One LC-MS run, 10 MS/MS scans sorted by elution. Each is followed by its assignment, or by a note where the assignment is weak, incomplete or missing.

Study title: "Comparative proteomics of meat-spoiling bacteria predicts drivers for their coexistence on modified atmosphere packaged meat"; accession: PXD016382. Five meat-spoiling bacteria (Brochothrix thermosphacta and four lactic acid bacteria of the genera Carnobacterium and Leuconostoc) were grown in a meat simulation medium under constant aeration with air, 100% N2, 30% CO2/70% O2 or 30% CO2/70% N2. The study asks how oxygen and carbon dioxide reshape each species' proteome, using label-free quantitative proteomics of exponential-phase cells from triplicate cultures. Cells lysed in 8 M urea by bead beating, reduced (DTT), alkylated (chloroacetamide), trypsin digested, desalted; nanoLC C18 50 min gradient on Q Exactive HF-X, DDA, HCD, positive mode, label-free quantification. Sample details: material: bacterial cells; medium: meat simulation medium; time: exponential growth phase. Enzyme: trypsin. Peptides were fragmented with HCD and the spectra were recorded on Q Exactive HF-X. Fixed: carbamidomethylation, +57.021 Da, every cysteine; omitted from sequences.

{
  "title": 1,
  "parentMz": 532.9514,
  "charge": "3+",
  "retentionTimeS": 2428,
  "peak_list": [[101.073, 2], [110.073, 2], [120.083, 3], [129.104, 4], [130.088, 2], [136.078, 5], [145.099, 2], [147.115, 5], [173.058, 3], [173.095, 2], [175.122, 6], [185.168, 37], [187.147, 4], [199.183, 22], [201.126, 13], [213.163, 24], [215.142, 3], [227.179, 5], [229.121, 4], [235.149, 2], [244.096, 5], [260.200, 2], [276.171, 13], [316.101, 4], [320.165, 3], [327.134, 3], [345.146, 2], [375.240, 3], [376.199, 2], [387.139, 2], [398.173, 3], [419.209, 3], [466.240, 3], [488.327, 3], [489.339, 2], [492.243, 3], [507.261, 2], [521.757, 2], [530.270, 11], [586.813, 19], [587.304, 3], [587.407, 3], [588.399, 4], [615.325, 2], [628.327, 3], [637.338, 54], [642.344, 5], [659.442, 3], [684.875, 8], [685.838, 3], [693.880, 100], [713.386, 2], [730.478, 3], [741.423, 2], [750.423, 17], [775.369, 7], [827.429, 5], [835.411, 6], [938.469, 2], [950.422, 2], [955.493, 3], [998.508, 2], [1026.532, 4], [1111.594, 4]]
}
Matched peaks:
| m/z | ion |
|---|---|
| 101.07 | Q immonium |
| 110.07 | H immonium |
| 129.10 | y1-H2O |
| 130.09 | y1-NH3 |
| 147.12 | y1 |
| 199.18 | a2 |
| 227.18 | b2 |
| 260.20 | y2 |
| 628.33 | y12++ |
| 685.84 | y13++ |
| 713.39 | y6 |
| 827.43 | y7 |
| 938.47 | b10-NH3 |
| 955.49 | b10 |
| 1026.53 | y9 |
Peptide matches:
1. IIDGATAQNAMNHIK, probability 90%
Explained intensity: 14%
Bonds covered: 8 of 14

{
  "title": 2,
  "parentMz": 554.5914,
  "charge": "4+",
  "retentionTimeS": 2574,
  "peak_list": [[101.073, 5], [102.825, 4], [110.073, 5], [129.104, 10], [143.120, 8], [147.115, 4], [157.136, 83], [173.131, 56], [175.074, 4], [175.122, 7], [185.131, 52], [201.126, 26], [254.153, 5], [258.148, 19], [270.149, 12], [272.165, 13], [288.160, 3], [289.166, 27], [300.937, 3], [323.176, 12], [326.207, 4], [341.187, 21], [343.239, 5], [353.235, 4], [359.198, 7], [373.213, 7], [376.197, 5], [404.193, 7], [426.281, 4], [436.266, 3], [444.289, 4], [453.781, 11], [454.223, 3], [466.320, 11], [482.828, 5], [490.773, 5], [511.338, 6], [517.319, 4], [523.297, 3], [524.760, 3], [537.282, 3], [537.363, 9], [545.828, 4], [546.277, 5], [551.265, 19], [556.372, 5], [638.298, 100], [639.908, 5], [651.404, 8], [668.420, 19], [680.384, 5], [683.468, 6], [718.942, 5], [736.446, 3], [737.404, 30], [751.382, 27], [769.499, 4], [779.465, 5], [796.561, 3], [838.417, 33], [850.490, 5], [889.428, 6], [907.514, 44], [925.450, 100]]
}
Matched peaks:
| m/z | ion |
|---|---|
| 101.07 | Q immonium |
| 175.12 | y1 |
| 326.21 | b6++ |
| 353.24 | b3 |
| 466.32 | b4 |
| 482.83 | y9++ |
| 511.34 | y10++ |
| 537.36 | b5 |
| 639.91 | y13++ |
| 651.40 | b6 |
| 668.42 | y14++ |
| 683.47 | y6 |
| 718.94 | y15++ |
| 779.47 | b7 |
| 796.56 | y7 |
Peptide matches:
1. RPVIANQTGGLSGPAIKPVAIR, probability 90%
Explained intensity: 11%
Bonds covered: 12 of 21
Protein's organism: Brochothrix thermosphacta
Further peaks fit a co-eluting peptide: TVGIGYTLQR, charge 2, m/z 554.32; its peaks: b2 201.13, b3 258.15, y4 517.32, y5 680.38, y6 737.40, y7 850.49, y8 907.51

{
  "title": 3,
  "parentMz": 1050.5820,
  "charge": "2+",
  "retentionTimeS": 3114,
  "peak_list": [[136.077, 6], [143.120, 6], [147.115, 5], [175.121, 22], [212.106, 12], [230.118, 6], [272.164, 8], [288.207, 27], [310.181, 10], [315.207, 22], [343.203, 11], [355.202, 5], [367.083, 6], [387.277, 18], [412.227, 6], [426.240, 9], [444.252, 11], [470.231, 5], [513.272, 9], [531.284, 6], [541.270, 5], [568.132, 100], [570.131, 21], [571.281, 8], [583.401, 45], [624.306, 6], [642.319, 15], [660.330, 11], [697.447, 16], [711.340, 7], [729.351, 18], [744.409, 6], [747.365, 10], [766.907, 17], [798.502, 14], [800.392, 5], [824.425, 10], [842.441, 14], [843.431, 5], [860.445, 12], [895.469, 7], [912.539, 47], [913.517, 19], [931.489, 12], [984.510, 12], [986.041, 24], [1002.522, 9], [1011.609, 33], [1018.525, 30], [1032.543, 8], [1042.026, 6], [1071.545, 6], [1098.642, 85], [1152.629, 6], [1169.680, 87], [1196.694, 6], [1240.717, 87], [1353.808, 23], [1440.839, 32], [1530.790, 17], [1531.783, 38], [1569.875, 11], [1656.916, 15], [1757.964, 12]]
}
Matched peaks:
| m/z | ion |
|---|---|
| 175.12 | y1 |
| 212.11 | b3-H2O |
| 230.12 | b3 |
| 272.16 | int. TGI |
| 288.21 | y2 |
| 315.21 | a4 |
| 343.20 | b4 |
| 387.28 | y3 |
| 412.23 | int. TNPV |
| 426.24 | b5-H2O |
| 444.25 | b5 |
| 513.27 | b6-H2O |
| 531.28 | b6 |
| 583.40 | y5 |
| 642.32 | b7-H2O |
| 660.33 | b7 |
| 697.45 | y6 |
| 729.35 | b8-H2O |
| 747.37 | b8 |
| 798.50 | y7 |
| 842.44 | b9-H2O |
| 860.45 | b9 |
| 912.54 | y8 |
| 931.49 | b10 |
| 984.51 | b11-H2O |
| 1002.52 | b11 |
| 1011.61 | y9 |
| 1071.55 | b12-H2O |
| 1098.64 | y10 |
| 1169.68 | y11 |
| 1240.72 | y12 |
| 1353.81 | y13 |
| 1440.84 | y14 |
| 1569.88 | y15 |
| 1656.92 | y16 |
| 1757.96 | y17 |
Peptide matches:
1. ATGITSESLAASVNTNPVVIR, probability 99%
Explained intensity: 67%
Bonds covered: 17 of 20

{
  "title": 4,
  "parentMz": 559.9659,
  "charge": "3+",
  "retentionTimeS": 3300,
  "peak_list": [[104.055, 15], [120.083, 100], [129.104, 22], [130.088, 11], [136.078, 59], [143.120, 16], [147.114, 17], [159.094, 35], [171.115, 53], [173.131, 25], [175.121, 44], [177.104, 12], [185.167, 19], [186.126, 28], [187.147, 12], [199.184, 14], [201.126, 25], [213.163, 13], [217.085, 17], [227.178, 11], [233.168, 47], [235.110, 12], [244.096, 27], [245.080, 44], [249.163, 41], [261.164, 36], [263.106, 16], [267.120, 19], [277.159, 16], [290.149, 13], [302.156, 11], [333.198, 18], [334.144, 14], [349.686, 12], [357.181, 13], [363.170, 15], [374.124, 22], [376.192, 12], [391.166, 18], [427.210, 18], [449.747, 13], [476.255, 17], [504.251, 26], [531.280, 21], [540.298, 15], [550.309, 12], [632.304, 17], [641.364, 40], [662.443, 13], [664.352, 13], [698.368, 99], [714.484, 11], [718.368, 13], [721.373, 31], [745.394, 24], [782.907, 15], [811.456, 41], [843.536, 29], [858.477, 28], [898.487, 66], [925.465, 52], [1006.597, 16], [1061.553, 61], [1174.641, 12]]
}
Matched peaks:
| m/z | ion |
|---|---|
| 120.08 | F immonium |
| 136.08 | Y immonium |
| 143.12 | a2 |
| 171.12 | b2 |
| 173.13 | int. SL-CO |
| 175.12 | y1 |
| 201.13 | int. SL |
| 233.17 | int. FL-CO |
| 235.11 | int. DF-CO |
| 244.10 | int. GAD |
| 249.16 | int. LY-CO |
| 261.16 | int. FL |
| 263.11 | int. DF |
| 277.16 | int. LY |
| 290.15 | y2 |
| 334.14 | int. ADF |
| 349.69 | y6++ |
| 357.18 | b4 |
| 376.19 | int. DFL |
| 391.17 | int. GADF |
| 427.21 | y3 |
| 449.75 | y8++ |
| 476.26 | a5 |
| 504.25 | b5 |
| 531.28 | y9++ |
| 540.30 | y4 |
| 698.37 | y6 |
| 745.39 | y13-H2O++ |
| 782.91 | y14++ |
| 811.46 | y7 |
| 898.49 | y8 |
| 1061.55 | y9 |
| 1174.64 | y10 |
Peptide matches:
1. IGADFLYSLGTLHDR, probability 99%
Explained intensity: 62%
Bonds covered: 12 of 14
Protein's organism: Brochothrix thermosphacta
Further peaks fit a co-eluting peptide: GDKVQLIGFGNFEVR, charge 3, m/z 560.31; its peaks: y4 550.31, y5 664.35, y6 721.37, y8 925.47

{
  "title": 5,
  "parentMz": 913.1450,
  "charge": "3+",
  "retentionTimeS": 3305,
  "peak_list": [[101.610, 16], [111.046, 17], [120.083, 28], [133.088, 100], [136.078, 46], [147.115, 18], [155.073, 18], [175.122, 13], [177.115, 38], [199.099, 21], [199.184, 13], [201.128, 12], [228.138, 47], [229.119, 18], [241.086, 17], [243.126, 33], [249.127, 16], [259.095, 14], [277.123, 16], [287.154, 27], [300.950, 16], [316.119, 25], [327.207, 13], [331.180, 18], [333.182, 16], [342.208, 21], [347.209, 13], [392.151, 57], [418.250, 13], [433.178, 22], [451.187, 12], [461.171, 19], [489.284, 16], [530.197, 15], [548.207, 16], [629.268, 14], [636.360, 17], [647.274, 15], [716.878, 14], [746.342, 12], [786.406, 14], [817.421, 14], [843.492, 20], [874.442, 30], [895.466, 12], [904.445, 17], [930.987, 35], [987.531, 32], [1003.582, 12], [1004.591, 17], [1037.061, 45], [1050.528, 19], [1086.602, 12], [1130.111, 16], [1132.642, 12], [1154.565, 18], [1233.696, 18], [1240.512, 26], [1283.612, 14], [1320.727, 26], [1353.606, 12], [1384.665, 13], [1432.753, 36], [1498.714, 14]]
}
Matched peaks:
| m/z | ion |
|---|---|
| 136.08 | Y immonium |
| 147.12 | y1 |
| 241.09 | b2-H2O |
| 259.10 | b2 |
| 316.12 | b3 |
| 333.18 | y3 |
| 461.17 | b4-H2O |
| 548.21 | b5-H2O |
| 647.27 | b6-H2O |
| 716.88 | y13++ |
| 746.34 | b7-H2O |
| 817.42 | y15++ |
| 874.44 | y16++ |
| 930.99 | y17++ |
| 987.53 | y18++ |
| 1037.06 | y19++ |
| 1050.53 | y9 |
| 1086.60 | y20++ |
| 1130.11 | y21++ |
| 1432.75 | y13 |
Peptide matches:
1. EEGYSVVLINSNPATIMTDKEIADK, probability 90%
Explained intensity: 33%
Bonds covered: 13 of 24
Further peaks fit a co-eluting peptide: INVNTECQEVFAAATR, charge 2, m/z 911.96; its peaks: y1 175.12, b2 228.14, b3 327.21, y3 347.21, y4 418.25, y5 489.28, y6 636.36

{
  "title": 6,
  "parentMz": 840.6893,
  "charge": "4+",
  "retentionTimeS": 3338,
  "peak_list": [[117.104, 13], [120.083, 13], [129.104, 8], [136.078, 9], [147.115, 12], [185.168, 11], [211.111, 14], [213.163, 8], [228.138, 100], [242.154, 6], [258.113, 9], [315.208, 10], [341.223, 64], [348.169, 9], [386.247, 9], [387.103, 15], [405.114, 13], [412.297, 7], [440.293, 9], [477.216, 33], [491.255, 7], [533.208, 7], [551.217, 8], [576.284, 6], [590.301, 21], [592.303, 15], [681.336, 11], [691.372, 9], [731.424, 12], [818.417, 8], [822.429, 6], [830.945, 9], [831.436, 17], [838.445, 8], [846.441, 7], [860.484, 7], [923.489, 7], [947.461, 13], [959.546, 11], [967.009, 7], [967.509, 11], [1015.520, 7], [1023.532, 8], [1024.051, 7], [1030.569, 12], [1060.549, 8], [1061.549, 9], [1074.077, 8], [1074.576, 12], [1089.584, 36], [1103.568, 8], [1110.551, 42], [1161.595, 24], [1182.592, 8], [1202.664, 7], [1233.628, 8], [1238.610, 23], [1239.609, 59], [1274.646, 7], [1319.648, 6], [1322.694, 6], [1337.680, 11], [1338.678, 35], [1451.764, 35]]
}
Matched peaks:
| m/z | ion |
|---|---|
| 120.08 | F immonium |
| 129.10 | y1-H2O |
| 136.08 | Y immonium |
| 147.12 | y1 |
| 315.21 | y3 |
| 386.25 | y4 |
| 681.34 | b13++ |
| 1015.52 | y10 |
| 1233.63 | y12 |
Peptide matches:
1. RAATAANYEGLNEVLTGPNAIAFSNDDVVAPAK, probability 60%
Further peaks fit a co-eluting peptide: VQLVGDDLFVTNTEK, charge 2, m/z 839.45; its peaks: b2 228.14, b3 341.22, b4 440.29, y4 491.26, y5 592.30, y6 691.37, y7 838.45, y11 1238.61, y12 1337.68

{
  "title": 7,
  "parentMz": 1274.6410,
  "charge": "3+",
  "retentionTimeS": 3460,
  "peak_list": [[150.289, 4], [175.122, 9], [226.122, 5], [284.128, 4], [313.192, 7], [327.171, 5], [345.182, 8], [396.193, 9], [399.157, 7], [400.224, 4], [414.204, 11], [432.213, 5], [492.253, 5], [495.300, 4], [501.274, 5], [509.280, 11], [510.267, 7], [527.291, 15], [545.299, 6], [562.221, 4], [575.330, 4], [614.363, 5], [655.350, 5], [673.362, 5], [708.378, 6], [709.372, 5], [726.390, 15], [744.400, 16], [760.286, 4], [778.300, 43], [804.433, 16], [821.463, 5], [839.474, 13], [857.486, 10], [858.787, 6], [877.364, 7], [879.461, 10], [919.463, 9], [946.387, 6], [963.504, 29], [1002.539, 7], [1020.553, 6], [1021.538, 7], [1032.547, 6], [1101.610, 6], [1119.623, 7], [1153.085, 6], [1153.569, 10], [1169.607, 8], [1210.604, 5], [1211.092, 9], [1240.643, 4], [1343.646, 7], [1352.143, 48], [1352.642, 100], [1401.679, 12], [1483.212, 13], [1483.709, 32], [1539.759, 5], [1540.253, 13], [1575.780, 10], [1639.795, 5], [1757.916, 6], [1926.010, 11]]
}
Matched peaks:
| m/z | ion |
|---|---|
| 175.12 | y1 |
| 226.12 | b3-H2O |
| 284.13 | int. PAD |
| 313.19 | int. IQA |
| 327.17 | b4-H2O |
| 345.18 | b4 |
| 399.16 | int. PADD |
| 400.22 | y3-NH3 |
| 414.20 | b5-H2O |
| 432.21 | b5 |
| 527.29 | b6-H2O |
| 545.30 | b6 |
| 562.22 | int. PADDY |
| 655.35 | b7-H2O |
| 673.36 | b7 |
| 726.39 | b8-H2O |
| 744.40 | b8 |
| 804.43 | y7 |
| 839.47 | b9-H2O |
| 857.49 | b9 |
| 879.46 | y16++ |
| 919.46 | y8 |
| 963.50 | y18++ |
| 1002.54 | b10-H2O |
| 1020.55 | b10 |
| 1032.55 | y9 |
| 1101.61 | b11-H2O |
| 1119.62 | b11 |
| 1153.09 | y21++ |
| 1169.61 | y10 |
| 1210.60 | y22++ |
| 1240.64 | y11 |
| 1343.65 | y25-NH3++ |
| 1352.14 | y25++ |
| 1352.64 | y25++ iso1 |
| 1401.68 | y26++ |
| 1483.21 | y27++ |
| 1483.71 | y27++ iso1 |
| 1539.76 | y28++ |
| 1540.25 | y28++ iso1 |
| 1757.92 | y16 |
| 1926.01 | y18 |
Peptide matches:
1. GSVTSIQAIYVPADDYTDPAPATTFAHLDATTNLER, probability 90%
Explained intensity: 75%
Bonds covered: 18 of 35
Protein's organism: Brochothrix thermosphacta

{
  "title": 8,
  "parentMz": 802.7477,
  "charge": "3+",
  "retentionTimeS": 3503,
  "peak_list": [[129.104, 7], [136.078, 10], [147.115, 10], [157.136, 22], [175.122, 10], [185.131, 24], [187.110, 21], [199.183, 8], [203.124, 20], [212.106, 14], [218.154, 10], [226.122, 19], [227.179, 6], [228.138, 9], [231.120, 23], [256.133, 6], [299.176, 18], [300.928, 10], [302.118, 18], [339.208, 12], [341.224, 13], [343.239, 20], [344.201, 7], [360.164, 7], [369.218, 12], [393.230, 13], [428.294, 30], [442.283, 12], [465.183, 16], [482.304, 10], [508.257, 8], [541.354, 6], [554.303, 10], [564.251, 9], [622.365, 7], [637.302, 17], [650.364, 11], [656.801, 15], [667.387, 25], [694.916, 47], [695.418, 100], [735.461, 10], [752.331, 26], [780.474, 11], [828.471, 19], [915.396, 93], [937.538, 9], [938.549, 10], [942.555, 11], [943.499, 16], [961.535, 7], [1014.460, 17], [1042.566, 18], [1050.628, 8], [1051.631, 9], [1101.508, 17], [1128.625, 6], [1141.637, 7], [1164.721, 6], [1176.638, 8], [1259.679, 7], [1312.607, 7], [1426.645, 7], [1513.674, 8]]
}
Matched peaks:
| m/z | ion |
|---|---|
| 136.08 | Y immonium |
| 157.14 | a2 |
| 175.12 | y1 |
| 185.13 | b2 |
| 212.11 | int. GGP |
| 256.13 | int. PTG |
| 299.18 | b3 |
| 369.22 | int. PTGI |
| 393.23 | y3 |
| 482.30 | int. PTGII |
| 508.26 | y4 |
| 554.30 | b6 |
| 637.30 | y5 |
| 650.36 | b7-NH3 |
| 656.80 | y11++ |
| 667.39 | b7 |
| 752.33 | y6 |
| 780.47 | b8 |
| 915.40 | y7 |
| 1014.46 | y8 |
| 1101.51 | y9 |
| 1312.61 | y11 |
| 1426.65 | y13 |
| 1513.67 | y14 |
Peptide matches:
1. ALNPTGIILSGGPNSVYDEDAFR, probability 99%
Explained intensity: 41%
Bonds covered: 16 of 22
Protein's organism: Brochothrix thermosphacta
Further peaks fit a co-eluting peptide: DWYVVDATDVPLGR, charge 2, m/z 803.41; its peaks: b2 302.12, y4 442.28, b3 465.18, y5 541.35, b4 564.25, y8 828.47, y9 943.50, y10 1042.57, y11 1141.64

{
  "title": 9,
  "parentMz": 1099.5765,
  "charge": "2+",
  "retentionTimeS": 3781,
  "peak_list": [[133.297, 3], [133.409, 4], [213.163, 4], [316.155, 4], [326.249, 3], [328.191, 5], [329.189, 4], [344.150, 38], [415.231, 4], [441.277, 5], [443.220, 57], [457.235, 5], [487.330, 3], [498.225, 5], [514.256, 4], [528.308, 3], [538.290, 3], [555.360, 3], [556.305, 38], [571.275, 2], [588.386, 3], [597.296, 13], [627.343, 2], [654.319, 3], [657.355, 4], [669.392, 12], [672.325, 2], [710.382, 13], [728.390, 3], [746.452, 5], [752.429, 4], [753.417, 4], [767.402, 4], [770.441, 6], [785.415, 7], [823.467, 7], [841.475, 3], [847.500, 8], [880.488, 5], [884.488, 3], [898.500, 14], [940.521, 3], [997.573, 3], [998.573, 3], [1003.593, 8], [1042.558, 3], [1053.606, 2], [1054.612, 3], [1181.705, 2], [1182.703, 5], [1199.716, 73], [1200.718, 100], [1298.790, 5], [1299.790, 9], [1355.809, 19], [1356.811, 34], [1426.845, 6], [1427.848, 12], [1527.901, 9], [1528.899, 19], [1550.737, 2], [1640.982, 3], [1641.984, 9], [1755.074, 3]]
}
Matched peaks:
| m/z | ion |
|---|---|
| 597.30 | y11++ |
| 1042.56 | y19++ |
| 1550.74 | y14 |
Peptide matches:
1. NPPILILDEATSALDTETER, probability 60%
2. ARFESEGHTVLVLDTRDPR, probability 15%
The evidence is split between these peptides.

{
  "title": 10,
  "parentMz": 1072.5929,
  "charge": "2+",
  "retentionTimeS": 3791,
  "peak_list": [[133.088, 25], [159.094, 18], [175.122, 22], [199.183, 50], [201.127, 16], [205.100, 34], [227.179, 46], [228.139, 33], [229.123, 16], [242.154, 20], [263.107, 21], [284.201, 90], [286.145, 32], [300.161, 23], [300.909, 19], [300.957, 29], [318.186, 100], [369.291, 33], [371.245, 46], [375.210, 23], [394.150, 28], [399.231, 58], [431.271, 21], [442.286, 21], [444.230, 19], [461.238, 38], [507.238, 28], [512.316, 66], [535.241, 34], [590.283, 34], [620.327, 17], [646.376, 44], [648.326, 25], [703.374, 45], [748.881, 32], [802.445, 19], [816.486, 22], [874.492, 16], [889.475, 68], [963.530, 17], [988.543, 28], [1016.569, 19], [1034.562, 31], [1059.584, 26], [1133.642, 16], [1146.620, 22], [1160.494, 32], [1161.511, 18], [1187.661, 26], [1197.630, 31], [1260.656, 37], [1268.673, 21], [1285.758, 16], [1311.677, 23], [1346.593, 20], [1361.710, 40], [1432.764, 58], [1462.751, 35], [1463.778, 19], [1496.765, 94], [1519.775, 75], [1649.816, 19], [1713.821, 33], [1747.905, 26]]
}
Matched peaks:
| m/z | ion |
|---|---|
| 199.18 | a2 |
| 201.13 | y2-NH3 |
| 227.18 | b2 |
| 284.20 | b3 |
| 286.15 | int. GID |
| 300.16 | int. LEG |
| 399.23 | int. IGID |
| 461.24 | y5 |
| 512.32 | b5 |
| 590.28 | y6 |
| 703.37 | y7 |
| 802.45 | y8 |
| 889.48 | y9 |
| 988.54 | y10 |
| 1059.58 | y11 |
| 1146.62 | y12 |
| 1260.66 | y13 |
| 1361.71 | y14 |
| 1462.75 | y15 |
| 1519.78 | y16 |
| 1747.91 | y18 |
Peptide matches:
1. IIGIDLGTTNSAVSVLEGGEAK, probability 99%
Explained intensity: 41%
Bonds covered: 16 of 21
Protein's organism: Brochothrix thermosphacta
Further peaks fit a co-eluting peptide: GFIIGCPMAYAM(ox)GIGFAPVR, charge 2, m/z 1072.54; its peaks: y1 175.12, b2 205.10, b3 318.19, y3 371.25, b4 431.27, y4 442.29, y6 646.38, b6 648.33, y8 816.49, y10 1034.56, y11 1197.63, y14 1496.77, y16 1713.82